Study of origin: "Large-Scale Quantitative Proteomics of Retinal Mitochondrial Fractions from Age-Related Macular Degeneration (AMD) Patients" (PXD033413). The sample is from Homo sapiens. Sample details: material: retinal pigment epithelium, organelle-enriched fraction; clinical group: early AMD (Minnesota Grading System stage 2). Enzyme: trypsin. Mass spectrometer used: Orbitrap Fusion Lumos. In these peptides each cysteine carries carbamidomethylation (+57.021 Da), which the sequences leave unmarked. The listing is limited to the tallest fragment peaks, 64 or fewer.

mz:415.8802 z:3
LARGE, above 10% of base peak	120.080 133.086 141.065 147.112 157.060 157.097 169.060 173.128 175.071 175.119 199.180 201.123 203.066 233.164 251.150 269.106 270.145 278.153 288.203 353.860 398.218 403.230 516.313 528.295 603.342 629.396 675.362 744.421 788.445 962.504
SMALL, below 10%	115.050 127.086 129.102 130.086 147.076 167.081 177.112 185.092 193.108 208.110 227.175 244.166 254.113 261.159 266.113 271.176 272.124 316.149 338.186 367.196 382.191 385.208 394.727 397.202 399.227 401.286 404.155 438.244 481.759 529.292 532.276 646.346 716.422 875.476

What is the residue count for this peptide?
It contains 11 residues.

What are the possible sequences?
EGPSSLFIHMK
ID confidence: 99%

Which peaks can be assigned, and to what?
| m/z | ion |
|---|---|
| 675.362 | y5 |
| 120.080 | imm(F) |
| 528.295 | y4 |
| 398.218 | internal-FIH |
| 278.153 | y2 |
| 169.060 | b2-H2O |
| 788.445 | y6 |
| 147.112 | y1 |
| 353.860 | y9^3+ |
| 962.504 | y8 |
| 129.102 | y1-H2O |
| 394.727 | y6^2+ |
| 875.476 | y7 |
| 130.086 | y1-NH3 |
| 382.191 | internal-IHM |
| 266.113 | b3-H2O |
| 254.113 | internal-PSS-H2O |
| 532.276 | internal-PSSLF |
| 385.208 | internal-PSSL |
| 338.186 | y5^2+ |
| 208.110 | y3^2+ |
| 272.124 | internal-PSS |
| 438.244 | y7^2+ |
| 481.759 | y8^2+ |
| 397.202 | y3-H2O |
Probably co-isolated: SDILDLR/2 at m/z 416.23, with y1 175.119, b2 203.066, y2 288.203, b3 316.149, y3 403.230, y4 516.313, y5 629.396, y6 744.421